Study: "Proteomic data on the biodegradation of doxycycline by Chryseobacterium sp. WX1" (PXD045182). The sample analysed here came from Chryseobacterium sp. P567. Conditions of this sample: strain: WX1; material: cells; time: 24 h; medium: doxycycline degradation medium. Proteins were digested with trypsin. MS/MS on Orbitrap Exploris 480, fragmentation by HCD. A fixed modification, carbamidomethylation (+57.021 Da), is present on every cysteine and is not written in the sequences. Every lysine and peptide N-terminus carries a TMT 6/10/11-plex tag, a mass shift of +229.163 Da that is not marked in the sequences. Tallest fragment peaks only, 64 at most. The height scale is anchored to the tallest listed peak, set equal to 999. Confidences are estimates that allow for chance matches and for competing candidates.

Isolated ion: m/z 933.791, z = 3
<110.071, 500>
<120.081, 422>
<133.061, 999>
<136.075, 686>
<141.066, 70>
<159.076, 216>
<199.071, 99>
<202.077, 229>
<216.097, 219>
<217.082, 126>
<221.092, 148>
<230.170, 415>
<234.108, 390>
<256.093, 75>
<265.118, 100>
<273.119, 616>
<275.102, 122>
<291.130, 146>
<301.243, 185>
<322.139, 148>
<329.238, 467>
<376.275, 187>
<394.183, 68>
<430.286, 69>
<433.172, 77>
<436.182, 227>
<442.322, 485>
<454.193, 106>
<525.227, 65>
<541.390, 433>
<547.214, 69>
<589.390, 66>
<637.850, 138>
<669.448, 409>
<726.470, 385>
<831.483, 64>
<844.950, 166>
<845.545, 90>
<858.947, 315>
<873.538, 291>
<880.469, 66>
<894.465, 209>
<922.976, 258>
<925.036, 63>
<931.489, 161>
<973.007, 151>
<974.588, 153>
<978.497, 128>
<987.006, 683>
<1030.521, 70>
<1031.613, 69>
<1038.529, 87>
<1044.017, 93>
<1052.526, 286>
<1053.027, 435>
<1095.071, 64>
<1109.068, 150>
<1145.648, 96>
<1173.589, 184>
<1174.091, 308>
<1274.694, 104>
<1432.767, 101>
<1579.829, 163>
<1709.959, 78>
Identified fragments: imm. H 110.071, imm. F 120.081, y1 133.061, imm. Y 136.075, internal TG-H2O 141.066, internal TG 159.076, y2-H2O 216.097, y2-NH3 217.082, internal YG 221.092, cleaved tag 230.170, y2 234.108, y3-H2O 273.119, y3 291.130, a1 301.243, internal YGT 322.139, b1 329.238, internal HAGQ 394.183, y4-H2O 436.182, b2 442.322, y4 454.193, b3 541.390, b4 669.448, b5 726.470, a6 845.545, b14^2+ 858.947, b6 873.538, b15^2+ 894.465, b16^2+ 922.976, b7 974.588, b17-NH3^2+ 978.497, b17^2+ 987.006, b8 1031.613, b18-NH3^2+ 1044.017, b18^2+ 1052.526, b18^2+ isotope 1053.027, b19^2+ 1109.068, b9 1145.648, b20^2+ 1173.589, b20^2+ isotope 1174.091, b10 1274.694, b12 1432.767, b13 1579.829
Interpretation: VIVQGFTGNEGTFHAGQMIEYGTN, probability 0.99
Chemical formula: C121[13C]4H188N31[15N]O39S
Monoisotopic mass: 2798.3537 Da
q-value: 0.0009
Precursor neutral mass: 2798.351 Da
Cleavage: one end was not made by the enzyme
Order taken from the database: G11-T12